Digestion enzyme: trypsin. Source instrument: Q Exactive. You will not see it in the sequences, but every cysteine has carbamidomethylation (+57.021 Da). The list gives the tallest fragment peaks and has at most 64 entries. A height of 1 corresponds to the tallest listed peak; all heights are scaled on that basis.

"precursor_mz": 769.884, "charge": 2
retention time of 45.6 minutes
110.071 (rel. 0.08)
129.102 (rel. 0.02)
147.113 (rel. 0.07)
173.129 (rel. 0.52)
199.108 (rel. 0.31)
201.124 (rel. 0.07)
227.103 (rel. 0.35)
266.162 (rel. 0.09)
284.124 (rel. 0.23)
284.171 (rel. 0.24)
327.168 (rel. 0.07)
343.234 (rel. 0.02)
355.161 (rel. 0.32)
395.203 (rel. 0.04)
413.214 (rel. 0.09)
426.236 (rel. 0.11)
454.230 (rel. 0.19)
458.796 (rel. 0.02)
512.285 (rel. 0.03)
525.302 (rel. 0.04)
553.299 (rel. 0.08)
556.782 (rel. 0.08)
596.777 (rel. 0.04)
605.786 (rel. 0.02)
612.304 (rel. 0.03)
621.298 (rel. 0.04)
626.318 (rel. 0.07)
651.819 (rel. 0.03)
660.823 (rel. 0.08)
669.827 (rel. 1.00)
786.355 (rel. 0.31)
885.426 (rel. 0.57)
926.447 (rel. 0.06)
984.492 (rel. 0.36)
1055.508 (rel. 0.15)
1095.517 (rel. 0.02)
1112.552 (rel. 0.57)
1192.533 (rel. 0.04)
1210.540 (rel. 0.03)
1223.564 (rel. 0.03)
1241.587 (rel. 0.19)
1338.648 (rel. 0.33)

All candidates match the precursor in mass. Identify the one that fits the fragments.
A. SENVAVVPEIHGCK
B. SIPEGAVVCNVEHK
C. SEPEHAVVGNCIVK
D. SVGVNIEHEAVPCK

The peptide is SIPEGAVVCNVEHK (B).

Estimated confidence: 0.99
Annotated peaks:
m/z 669.827: y12^2
m/z 1112.552: y10
m/z 885.426: y7
m/z 173.129: a2
m/z 984.492: y8
m/z 227.103: PE internal
m/z 1338.648: y12
m/z 355.161: PEGA internal
m/z 786.355: y6
m/z 199.108: PE-CO internal
m/z 284.171: y2
m/z 284.124: PEG internal
m/z 454.230: PEGAV internal
m/z 1241.587: y11
m/z 413.214: y3
m/z 266.162: y2-H2O
m/z 556.782: y10^2
m/z 553.299: PEGAVV internal
m/z 660.823: y12-H2O^2
m/z 110.071: imm. H
m/z 201.124: b2
m/z 147.113: y1
m/z 626.318: y5
m/z 621.298: y11^2
m/z 395.203: y3-H2O
m/z 512.285: y4
m/z 1095.517: y10-NH3
m/z 129.102: y1-H2O